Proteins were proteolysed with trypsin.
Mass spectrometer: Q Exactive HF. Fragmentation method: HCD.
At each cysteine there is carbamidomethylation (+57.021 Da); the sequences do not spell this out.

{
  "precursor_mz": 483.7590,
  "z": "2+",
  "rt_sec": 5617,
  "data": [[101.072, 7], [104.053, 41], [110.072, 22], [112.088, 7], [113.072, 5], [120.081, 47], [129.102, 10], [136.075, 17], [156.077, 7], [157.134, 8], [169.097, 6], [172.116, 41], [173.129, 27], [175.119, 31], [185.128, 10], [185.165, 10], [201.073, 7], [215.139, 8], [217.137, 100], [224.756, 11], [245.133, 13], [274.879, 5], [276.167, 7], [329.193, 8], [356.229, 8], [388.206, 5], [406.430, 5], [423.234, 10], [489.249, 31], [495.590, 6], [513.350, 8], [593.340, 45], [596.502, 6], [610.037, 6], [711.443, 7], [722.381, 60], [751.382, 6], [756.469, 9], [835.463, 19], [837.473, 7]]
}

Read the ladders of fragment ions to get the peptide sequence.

With a charge of 2+, the precursor at m/z 483.7590 amounts to 965.503 Da as a neutral molecule.

Stepping through the y ions from the C-terminus, beginning from water plus a proton (19.018):
y1 175.119: +156.101 = R
y2 276.167: +101.048 = T
y3 423.234: +147.067 = F
y5 593.340: +170.106 = a gap that fits A + V, or G + L/I (order open)
y6 722.381: +129.041 = E
y7 835.463: +113.082 = L/I
Remaining mass between the last y ion and MH+: 131.05 = M

Together the steps give MLE[170.106]FTR, with each open stretch written as its mass. I and L are not distinguished.

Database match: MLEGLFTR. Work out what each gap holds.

GL accounts for the 170.106 gap (calc. 170.106).
Total: 965.500 Da calculated, 965.503 Da from the precursor.

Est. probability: 99%
Fragment ions: 217.137 = a2, 722.381 = y6, 120.081 = imm F, 593.340 = y5, 104.053 = imm M, 175.119 = y1, 835.463 = y7, 245.133 = b2, 423.234 = y3, 276.167 = y2, 112.088 = imm R-NH3